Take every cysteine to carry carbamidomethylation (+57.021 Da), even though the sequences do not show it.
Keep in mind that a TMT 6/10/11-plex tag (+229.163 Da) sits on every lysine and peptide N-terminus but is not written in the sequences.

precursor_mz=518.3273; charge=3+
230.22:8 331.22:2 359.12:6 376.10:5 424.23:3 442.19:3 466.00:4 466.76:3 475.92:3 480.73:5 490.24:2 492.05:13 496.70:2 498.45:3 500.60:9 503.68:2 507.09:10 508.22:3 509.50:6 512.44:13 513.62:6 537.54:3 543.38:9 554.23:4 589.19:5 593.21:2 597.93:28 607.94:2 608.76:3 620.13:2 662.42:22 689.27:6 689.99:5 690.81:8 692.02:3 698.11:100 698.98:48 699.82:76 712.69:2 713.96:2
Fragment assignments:
y6 2+: 597.93
b1: 359.12
b3: 593.21
a1: 331.22
prec-H2O 3+: 512.44
Top candidate: ESFLNKK
Chance of being right: 90%
PTMs: only the fixed ones; Chemical formula: C63[13C]12H124N13[15N]3O18; Bonds covered: 2 of 6; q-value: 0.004; Source protein: ERC protein 2 (Erc2, Q6PH08); Residues: 503-509; Taxon: Mus musculus; Measured neutral mass: 1551.960 Da; Residues whose order the peaks leave open: S2-F3, L4-K7

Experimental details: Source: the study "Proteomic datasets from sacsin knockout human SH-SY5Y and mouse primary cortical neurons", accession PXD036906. The analysed material came from Mus musculus. Cleavage enzyme: trypsin. Ions fragmented via CID. Fragment m/z values are accurate only to about 0.5.